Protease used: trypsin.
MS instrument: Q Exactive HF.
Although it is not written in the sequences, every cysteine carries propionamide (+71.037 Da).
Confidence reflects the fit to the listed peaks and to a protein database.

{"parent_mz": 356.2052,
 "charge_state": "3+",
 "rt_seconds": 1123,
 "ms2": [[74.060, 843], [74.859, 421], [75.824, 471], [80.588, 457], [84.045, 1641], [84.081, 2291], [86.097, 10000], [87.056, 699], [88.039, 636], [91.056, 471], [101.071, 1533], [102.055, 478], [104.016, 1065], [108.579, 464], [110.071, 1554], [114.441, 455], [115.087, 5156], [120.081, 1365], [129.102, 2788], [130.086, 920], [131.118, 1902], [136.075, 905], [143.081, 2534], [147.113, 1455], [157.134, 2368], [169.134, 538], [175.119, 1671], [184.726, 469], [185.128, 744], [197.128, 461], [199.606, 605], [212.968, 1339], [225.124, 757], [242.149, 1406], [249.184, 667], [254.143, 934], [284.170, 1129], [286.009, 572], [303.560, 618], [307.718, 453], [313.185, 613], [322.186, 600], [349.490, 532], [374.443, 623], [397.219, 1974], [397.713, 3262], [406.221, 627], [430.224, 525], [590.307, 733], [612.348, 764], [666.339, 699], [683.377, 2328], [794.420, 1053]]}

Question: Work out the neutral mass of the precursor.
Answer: The calculation (m/z − 1.00728) × 3 returns 1065.594 Da.

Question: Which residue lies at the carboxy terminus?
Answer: It is lysine (K).

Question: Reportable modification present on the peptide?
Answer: Negative.

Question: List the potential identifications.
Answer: AALQASLQHK
Estimated probability: 99%

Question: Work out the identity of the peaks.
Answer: 86.097 immonium L/I, 115.087 a2, 397.713 y7-NH3 2+, 129.102 y1-H2O, 143.081 b2, 157.134 AL-CO internal, 683.377 y6, 84.081 immonium K-NH3, 397.219 y7-H2O 2+, 84.045 immonium Q-NH3, 110.071 immonium H, 101.071 immonium Q, 147.113 y1, 242.149 LQ internal, 284.170 y2, 794.420 y7-NH3, 130.086 y1-NH3, 74.060 y1 2+, 612.348 y5, 185.128 AL internal, 406.221 y7 2+, 313.185 ALQ internal

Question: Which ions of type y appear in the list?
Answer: y1, y2, y5, y6 and y7.

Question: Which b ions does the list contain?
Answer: b2.

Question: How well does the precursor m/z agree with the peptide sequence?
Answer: m/z (calc) = 356.2050; error = +0.6 ppm.